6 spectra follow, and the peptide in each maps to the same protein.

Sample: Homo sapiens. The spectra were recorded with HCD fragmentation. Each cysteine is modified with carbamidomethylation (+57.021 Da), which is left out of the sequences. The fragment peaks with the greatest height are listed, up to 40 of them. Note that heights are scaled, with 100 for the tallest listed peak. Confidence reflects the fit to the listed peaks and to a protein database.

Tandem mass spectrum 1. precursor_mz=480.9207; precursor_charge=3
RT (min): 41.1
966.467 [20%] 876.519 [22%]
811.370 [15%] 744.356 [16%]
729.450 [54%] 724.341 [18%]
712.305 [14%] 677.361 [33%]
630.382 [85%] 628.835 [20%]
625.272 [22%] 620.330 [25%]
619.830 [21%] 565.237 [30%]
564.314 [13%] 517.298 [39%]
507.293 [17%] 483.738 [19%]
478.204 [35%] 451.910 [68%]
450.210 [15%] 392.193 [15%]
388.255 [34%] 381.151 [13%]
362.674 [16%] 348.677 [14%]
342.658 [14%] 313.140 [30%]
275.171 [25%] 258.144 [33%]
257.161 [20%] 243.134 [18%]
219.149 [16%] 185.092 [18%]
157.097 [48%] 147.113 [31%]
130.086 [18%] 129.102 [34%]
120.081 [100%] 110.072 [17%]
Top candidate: SPENHFVIEIQK [0.99]
Assignments:
imm. H: 110.072
imm. F: 120.081
y(1)-H2O: 129.102
y(1)-NH3: 130.086
y(1): 147.113
a(2): 157.097
b(2): 185.092
int IE: 243.134
y(2)-H2O: 257.161
y(2)-NH3: 258.144
y(2): 275.171
int ENH: 381.151
y(3): 388.255
y(11)^3: 451.910
int PENH: 478.204
y(8)^2: 507.293
y(4): 517.298
y(9)^2: 564.314
b(5): 565.237
y(10)-H2O^2: 619.830
y(10)-H2O^2 iso1: 620.330
int PENHF: 625.272
y(10)^2: 628.835
y(5): 630.382
y(11)^2: 677.361
b(6): 712.305
int PENHFV: 724.341
y(6): 729.450
b(7): 811.370
y(7): 876.519

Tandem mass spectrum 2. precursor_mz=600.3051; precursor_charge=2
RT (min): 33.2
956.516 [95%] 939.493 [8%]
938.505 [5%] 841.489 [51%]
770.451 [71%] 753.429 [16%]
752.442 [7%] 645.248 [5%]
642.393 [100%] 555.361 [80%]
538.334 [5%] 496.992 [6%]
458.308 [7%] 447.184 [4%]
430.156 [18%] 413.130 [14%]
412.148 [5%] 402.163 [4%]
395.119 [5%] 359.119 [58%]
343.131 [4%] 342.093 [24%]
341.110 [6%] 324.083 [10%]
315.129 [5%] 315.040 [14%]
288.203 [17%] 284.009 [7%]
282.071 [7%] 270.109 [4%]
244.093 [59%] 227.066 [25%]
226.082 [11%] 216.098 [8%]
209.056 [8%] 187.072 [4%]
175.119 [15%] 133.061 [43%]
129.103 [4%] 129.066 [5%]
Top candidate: DQDAQSPGILR [0.99]
Assignments:
y(1): 175.119
int DA: 187.072
a(2): 216.098
b(2)-H2O: 226.082
b(2)-NH3: 227.066
b(2): 244.093
y(2): 288.203
int QDA: 315.129
b(3)-H2O: 341.110
b(3)-NH3: 342.093
b(3): 359.119
a(4): 402.163
b(4)-H2O: 412.148
b(4)-NH3: 413.130
b(4): 430.156
y(4): 458.308
y(5)-NH3: 538.334
y(5): 555.361
y(6): 642.393
b(6): 645.248
y(7)-H2O: 752.442
y(7)-NH3: 753.429
y(7): 770.451
y(8): 841.489
y(9)-H2O: 938.505
y(9)-NH3: 939.493
y(9): 956.516

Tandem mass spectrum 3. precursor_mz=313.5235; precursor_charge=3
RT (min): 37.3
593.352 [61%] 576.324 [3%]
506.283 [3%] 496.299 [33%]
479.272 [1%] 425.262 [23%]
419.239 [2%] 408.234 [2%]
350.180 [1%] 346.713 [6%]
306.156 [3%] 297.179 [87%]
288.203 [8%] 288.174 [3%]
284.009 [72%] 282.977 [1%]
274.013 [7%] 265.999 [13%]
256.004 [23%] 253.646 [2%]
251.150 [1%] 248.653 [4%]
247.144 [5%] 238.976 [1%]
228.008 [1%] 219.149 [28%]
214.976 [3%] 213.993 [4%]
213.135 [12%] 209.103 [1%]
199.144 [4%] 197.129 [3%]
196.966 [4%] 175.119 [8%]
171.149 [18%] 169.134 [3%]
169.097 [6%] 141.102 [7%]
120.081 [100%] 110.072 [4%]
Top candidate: FVVPAHLR [0.99]
Assignments:
imm. H: 110.072
imm. F: 120.081
int PA-CO: 141.102
int PA: 169.097
int VP-CO: 169.134
int VV-CO: 171.149
y(1): 175.119
int VP: 197.129
int VV: 199.144
int AH: 209.103
y(3)^2: 213.135
a(2): 219.149
b(2): 247.144
y(4)^2: 248.653
int HL: 251.150
y(2): 288.203
y(5)^2: 297.179
int PAH: 306.156
y(6)^2: 346.713
y(3)-NH3: 408.234
int PAHL: 419.239
y(3): 425.262
y(4)-NH3: 479.272
y(4): 496.299
y(5)-NH3: 576.324
y(5): 593.352

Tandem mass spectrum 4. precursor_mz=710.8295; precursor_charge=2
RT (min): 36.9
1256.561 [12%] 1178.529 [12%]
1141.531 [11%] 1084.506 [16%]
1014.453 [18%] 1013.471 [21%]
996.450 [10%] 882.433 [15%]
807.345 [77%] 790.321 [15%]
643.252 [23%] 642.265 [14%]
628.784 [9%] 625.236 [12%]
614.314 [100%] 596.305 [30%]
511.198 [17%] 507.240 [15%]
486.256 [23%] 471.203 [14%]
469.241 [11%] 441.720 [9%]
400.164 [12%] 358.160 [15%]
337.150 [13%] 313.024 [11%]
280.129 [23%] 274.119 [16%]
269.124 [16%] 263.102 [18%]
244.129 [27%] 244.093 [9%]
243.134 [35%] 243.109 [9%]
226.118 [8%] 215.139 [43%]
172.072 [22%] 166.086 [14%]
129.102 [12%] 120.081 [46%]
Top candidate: LEDKQPGNMAGNF [0.99]
Assignments:
imm. F: 120.081
y(1): 166.086
int GN: 172.072
a(2): 215.139
int QP: 226.118
int AGN: 243.109
b(2): 243.134
int DK: 244.129
y(2)-NH3: 263.102
int PGN: 269.124
y(2): 280.129
y(3): 337.150
b(3): 358.160
int PGNM: 400.164
b(8)^2: 441.720
int DKQP: 469.241
int PGNMA: 471.203
b(4): 486.256
b(9)^2: 507.240
b(5)-H2O: 596.305
b(5): 614.314
y(8)-NH3: 790.321
y(8): 807.345
b(8): 882.433
b(9)-NH3: 996.450
b(9): 1013.471
b(10): 1084.506
b(11): 1141.531
y(11): 1178.529

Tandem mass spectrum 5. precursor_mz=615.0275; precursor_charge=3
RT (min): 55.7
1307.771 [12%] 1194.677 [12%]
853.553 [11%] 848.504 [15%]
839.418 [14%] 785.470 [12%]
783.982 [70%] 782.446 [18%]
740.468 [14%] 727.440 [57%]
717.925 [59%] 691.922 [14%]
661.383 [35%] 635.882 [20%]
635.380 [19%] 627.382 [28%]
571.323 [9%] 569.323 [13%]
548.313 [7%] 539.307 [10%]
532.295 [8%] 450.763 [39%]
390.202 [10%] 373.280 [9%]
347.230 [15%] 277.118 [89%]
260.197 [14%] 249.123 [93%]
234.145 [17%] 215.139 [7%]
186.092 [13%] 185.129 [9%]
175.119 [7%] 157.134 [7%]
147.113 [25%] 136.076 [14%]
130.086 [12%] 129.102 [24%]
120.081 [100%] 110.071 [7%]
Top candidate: FEIALPRESNITVLIK [0.99]
Assignments:
imm. F: 120.081
y(1)-H2O: 129.102
y(1)-NH3: 130.086
y(1): 147.113
int IA-CO: 157.134
int IA: 185.129
int IT: 215.139
a(2): 249.123
y(2): 260.197
b(2): 277.118
y(3): 373.280
b(3): 390.202
y(11)^2: 635.380
y(11)^2 iso1: 635.882
y(12)^2: 691.922
y(13)^2: 727.440
y(14)^2: 783.982
y(15)^2: 848.504

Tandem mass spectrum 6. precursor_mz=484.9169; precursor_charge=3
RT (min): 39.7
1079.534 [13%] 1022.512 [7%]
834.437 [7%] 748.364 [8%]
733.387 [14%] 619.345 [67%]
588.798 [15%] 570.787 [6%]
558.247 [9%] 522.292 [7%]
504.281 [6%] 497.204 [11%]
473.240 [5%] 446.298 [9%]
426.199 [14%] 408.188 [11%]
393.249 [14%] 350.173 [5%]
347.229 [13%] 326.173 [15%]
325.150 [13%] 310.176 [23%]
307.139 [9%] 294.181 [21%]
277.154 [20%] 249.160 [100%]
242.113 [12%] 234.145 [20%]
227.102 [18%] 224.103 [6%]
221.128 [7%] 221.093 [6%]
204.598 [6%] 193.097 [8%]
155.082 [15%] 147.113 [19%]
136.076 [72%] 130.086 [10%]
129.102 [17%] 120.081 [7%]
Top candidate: YIPGSTTNPEVFK [0.99]
Assignments:
imm. F: 120.081
y(1)-H2O: 129.102
y(1)-NH3: 130.086
imm. Y: 136.076
y(1): 147.113
int PG: 155.082
int PGS-H2O: 224.103
int PE: 227.102
int PGS: 242.113
a(2): 249.160
b(2): 277.154
y(2): 294.181
y(5)^2: 310.176
int PEV: 326.173
y(3): 393.249
int PEVF: 473.240
y(4)-H2O: 504.281
y(4): 522.292
int PGSTTN: 558.247
y(11)^2: 588.798
y(5): 619.345
y(6): 733.387
y(7): 834.437
y(9): 1022.512
y(10): 1079.534

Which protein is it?
CUB domain-containing protein 1 (CDCP1, Q9H5V8).

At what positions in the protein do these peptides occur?
FEIALPRESNITVLIK (30-45), SPENHFVIEIQK (84-95), FVVPAHLR (254-261), YIPGSTTNPEVFK (284-296), LEDKQPGNMAGNF (297-309), DQDAQSPGILR (317-327).

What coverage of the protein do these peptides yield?
73 of 836 residues (9%).